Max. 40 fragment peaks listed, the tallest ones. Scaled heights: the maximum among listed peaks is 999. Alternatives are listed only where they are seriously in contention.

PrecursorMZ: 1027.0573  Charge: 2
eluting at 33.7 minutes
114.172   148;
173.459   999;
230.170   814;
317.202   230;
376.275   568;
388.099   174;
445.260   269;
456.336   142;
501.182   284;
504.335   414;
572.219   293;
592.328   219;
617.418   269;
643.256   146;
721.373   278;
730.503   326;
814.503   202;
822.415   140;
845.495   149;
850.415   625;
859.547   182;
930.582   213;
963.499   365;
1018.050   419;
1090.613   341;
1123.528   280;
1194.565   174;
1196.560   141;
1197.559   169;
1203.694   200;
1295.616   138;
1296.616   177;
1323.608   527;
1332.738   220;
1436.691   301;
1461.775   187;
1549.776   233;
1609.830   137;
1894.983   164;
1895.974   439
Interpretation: (tmt)-SQFEELC(cam)AELLQK(tmt) [almost certain, 99%]
Modified residues: a TMT 6/10/11-plex tag on the N-terminus, carbamidomethylation on C7 and a TMT 6/10/11-plex tag on K13 | Chemical formula: C85[13C]8H151N19[15N]2O28S | Calculated mass: 2052.0967 Da | Intensity explained: 69% | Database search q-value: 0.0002 | Protein: Heat shock protein 105 kDa (HSPH1, Q92598) | Protein's organism: Homo sapiens | Measured neutral mass: 2052.100 Da | Order not fixed by the main ion series: none
Fragment ions: 376.275 = y1, 504.335 = y2, 617.418 = y3, 730.503 = y4, 859.547 = y5, 930.582 = y6, 1090.613 = y7, 1203.694 = y8, 1332.738 = y9, 1461.775 = y10, 317.202 = b1, 445.260 = b2, 592.328 = b3, 721.373 = b4, 850.415 = b5, 963.499 = b6, 1123.528 = b7, 1194.565 = b8, 1323.608 = b9, 1436.691 = b10, 1549.776 = b11, 822.415 = a5, 1295.616 = a9, 1018.050 = p-H2O(2+), 230.170 = intact tag, 1296.616 = a9 iso1

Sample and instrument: Organism of origin: Homo sapiens. Recorded for this sample: material: sperm from semen; clinical group: normal. Cleaved with trypsin. Peptides were fragmented with HCD and the spectra were recorded on Orbitrap Fusion.